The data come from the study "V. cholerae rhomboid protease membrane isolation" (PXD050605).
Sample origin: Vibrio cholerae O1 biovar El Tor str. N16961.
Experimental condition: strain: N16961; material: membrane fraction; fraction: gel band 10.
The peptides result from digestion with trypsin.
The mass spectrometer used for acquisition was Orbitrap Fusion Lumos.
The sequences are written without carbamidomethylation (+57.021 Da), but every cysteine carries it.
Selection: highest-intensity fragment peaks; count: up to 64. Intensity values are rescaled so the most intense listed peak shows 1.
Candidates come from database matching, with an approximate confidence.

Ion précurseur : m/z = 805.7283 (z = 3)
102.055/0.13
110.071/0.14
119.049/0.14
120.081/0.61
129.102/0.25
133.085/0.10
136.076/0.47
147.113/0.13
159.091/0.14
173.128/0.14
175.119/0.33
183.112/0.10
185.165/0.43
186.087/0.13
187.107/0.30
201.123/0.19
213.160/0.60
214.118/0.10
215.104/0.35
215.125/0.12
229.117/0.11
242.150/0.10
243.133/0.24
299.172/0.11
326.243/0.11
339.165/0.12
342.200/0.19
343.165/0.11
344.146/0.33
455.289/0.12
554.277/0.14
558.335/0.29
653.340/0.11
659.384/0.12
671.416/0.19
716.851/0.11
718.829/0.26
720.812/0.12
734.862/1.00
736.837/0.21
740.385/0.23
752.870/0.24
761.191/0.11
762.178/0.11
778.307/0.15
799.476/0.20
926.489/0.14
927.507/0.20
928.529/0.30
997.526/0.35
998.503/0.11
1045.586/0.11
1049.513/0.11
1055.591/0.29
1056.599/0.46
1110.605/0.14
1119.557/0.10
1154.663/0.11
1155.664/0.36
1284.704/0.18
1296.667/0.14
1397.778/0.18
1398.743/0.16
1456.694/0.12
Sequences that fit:
1. DVEVQGLFACGEIASVSVHGANR (confidence 99%)
Mods: only the fixed ones; Monoisotopic mass: 2414.1649 Da; Error: -0.7 ppm; Share of listed intensity explained: 27%; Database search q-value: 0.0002; Precursor neutral mass: 2414.163 Da; Residues the ladder does not order: D1-V2, V4-A9, G11-E12, S15-V16, H19-N22
Peak labels: 175.119 is y(1); 554.277 is y(5); 653.340 is y(6); 740.385 is y(7); 926.489 is y(9); 997.526 is y(10); 1110.605 is y(11); 1296.667 is y(13); 1456.694 is y(14); 215.104 is b(2); 344.146 is b(3); 187.107 is a(2); 299.172 is internal-QGL; 102.055 is imm(E); 110.071 is imm(H); 120.081 is imm(F)
Probably mixed in: LVLEVQQQLGGGVIR/2 at m/z 804.98, with 213.160 is b(2); 326.243 is b(3); 455.289 is b(4); 558.335 is y(6); 671.416 is y(7); 799.476 is y(8); 1055.591 is y(10); 1154.663 is y(11)